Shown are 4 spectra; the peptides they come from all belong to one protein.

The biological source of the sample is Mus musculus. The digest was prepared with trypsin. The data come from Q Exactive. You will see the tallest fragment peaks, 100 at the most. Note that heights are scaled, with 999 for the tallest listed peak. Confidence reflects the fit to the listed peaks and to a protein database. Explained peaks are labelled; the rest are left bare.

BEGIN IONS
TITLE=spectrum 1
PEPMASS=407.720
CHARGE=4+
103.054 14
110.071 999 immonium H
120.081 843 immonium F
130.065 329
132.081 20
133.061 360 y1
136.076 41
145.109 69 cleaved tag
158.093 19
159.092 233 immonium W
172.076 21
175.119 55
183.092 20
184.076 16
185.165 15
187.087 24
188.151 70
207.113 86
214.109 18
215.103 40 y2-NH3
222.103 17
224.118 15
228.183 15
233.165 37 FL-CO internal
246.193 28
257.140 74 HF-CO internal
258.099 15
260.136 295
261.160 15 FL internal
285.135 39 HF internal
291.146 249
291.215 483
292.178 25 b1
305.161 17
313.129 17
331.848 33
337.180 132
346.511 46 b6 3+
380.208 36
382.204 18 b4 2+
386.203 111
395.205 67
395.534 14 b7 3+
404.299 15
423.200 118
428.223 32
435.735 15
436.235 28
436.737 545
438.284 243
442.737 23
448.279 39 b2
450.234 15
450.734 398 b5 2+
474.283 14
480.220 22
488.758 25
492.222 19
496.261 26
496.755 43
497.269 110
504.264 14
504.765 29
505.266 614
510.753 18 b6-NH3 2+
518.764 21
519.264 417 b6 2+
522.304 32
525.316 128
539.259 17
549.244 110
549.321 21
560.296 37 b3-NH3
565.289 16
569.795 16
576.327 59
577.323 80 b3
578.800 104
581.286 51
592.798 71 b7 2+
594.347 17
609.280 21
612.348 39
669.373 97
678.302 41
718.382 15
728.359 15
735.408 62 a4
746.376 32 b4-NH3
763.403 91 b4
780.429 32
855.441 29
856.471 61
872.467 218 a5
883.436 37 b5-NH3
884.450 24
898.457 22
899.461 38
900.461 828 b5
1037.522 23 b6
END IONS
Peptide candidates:
  (itraq4)-FREWHHFLVVN (99%)

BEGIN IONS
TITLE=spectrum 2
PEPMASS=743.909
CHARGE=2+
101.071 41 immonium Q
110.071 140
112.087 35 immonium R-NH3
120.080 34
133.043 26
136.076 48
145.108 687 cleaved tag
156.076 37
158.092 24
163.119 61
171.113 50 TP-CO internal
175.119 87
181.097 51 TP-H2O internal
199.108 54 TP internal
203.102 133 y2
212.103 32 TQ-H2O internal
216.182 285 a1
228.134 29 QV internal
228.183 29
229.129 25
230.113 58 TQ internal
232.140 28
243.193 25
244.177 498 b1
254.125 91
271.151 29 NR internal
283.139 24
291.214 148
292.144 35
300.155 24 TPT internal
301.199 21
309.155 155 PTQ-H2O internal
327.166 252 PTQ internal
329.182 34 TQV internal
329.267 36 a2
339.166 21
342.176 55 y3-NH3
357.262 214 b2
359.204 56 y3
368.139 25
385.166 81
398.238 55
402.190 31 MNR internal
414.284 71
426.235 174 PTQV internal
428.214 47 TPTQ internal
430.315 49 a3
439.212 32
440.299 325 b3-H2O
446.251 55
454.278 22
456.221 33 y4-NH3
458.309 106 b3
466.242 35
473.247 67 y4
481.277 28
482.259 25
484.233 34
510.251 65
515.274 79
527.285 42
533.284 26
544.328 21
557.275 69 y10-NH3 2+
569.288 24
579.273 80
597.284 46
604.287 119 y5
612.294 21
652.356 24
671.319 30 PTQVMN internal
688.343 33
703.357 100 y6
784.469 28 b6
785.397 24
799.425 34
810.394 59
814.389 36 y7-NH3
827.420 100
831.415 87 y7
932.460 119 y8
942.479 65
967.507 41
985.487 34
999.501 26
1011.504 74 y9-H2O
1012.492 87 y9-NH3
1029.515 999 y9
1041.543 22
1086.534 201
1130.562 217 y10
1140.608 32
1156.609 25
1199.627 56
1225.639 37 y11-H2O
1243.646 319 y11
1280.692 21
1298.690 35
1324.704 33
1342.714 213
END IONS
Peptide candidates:
  (itraq4)-VLTPTQVMNRPS (99%)

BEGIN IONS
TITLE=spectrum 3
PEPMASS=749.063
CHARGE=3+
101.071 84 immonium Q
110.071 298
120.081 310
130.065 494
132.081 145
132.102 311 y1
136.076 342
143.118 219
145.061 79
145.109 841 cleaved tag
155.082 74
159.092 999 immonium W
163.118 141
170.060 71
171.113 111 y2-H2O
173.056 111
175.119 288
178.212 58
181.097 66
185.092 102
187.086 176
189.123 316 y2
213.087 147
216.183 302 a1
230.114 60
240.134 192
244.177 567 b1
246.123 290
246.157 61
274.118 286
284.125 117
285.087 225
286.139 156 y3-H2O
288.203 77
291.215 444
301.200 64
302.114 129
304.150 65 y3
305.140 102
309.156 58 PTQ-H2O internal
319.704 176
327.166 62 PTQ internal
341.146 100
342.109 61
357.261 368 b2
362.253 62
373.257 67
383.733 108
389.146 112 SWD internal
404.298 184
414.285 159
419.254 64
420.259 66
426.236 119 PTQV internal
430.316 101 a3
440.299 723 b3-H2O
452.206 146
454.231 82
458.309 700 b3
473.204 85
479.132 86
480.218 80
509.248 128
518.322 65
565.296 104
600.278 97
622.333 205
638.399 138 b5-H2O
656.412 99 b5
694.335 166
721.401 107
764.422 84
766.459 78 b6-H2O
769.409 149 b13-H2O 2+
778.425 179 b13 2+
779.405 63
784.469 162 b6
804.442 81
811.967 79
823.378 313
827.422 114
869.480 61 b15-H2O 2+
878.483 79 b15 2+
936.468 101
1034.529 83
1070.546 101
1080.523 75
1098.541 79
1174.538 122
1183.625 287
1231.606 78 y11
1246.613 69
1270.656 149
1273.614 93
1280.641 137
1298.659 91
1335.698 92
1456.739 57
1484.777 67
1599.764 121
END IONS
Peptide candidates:
  (itraq4)-VLTPTQVMNRPSSISWDGL (99%)

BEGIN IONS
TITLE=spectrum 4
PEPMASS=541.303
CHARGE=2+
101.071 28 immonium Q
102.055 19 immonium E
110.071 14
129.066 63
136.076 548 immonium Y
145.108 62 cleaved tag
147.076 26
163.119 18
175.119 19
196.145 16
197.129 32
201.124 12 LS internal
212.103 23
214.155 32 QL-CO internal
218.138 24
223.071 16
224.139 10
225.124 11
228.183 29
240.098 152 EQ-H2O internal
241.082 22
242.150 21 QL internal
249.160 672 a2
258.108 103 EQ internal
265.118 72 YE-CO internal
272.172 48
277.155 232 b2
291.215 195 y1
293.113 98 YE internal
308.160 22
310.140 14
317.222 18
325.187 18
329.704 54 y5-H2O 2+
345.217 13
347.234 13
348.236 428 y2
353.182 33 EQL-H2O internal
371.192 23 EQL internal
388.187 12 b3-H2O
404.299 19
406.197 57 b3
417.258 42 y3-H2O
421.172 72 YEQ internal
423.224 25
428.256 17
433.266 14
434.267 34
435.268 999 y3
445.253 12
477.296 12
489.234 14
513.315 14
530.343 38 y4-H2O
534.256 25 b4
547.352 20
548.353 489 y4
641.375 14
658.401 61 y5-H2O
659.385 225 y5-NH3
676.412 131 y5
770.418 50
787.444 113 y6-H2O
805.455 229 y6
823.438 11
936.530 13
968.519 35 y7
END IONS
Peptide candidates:
  LYEQLSGK(itraq4) (99%)

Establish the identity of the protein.
Phosphatidylethanolamine-binding protein 1 (Pebp1, P70296).

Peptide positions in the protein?
VLTPTQVMNRPS (40-51), VLTPTQVMNRPSSISWDGL (40-58), FREWHHFLVVN (81-91), LYEQLSGK (180-187).

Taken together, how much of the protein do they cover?
The sequence coverage is 38 of 187 residues, equal to 20%.